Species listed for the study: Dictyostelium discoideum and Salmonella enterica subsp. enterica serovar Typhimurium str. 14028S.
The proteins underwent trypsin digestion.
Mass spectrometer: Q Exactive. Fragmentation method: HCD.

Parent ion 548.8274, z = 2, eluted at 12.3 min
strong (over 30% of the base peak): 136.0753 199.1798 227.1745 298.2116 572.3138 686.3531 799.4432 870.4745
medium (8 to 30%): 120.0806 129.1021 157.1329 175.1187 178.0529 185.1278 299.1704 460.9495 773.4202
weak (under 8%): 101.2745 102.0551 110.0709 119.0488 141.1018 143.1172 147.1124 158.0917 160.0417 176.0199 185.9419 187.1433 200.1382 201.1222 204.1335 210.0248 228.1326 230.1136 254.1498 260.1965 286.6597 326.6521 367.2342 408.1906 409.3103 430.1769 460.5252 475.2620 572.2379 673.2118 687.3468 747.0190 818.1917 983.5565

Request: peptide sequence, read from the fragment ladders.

Given a precursor m/z of 548.8274 and a charge of 2+, the neutral mass equals 1095.640 Da.

y ladder, read from the C-terminal end, beginning with water plus a proton (19.018):
y1 175.1187: +156.1009 = R
y? 475.2620: +300.1433 = an unresolved gap
y? 572.3138: +97.0518 = P
y? 686.3531: +114.0393 = N
y? 799.4432: +113.0901 = L/I
y? 870.4745: +71.0313 = A
y? 983.5565: +113.0820 = L/I
Going from the last y ion to the whole peptide (MH+): 113.09 = L/I

The b series goes from the N-terminus, and its starting value is a proton (1.007):
b2 227.1745: +226.1672 = a mass that would fit L/I + L/I
b3 298.2116: +71.0371 = A

Result: LLALNP[300.1433]R, incomplete where a mass is shown. Any L could be I.

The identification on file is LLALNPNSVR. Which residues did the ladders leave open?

- NSV: calculated 300.143, observed 300.1433
Peptide mass: 1095.640 Da (calculated).

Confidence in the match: 99%
Fragment matches: 870.4745 y8, 199.1798 a2, 572.3138 y5, 227.1745 b2, 686.3531 y6, 799.4432 y7, 298.2116 b3, 175.1187 y1, 157.1329 int(LA-CO), 185.1278 int(LA), 299.1704 int(ALN), 228.1326 int(LN), 286.6597 y5²⁺, 983.5565 y9, 475.2620 y4, 200.1382 int(LN-CO), 158.0917 y1-NH3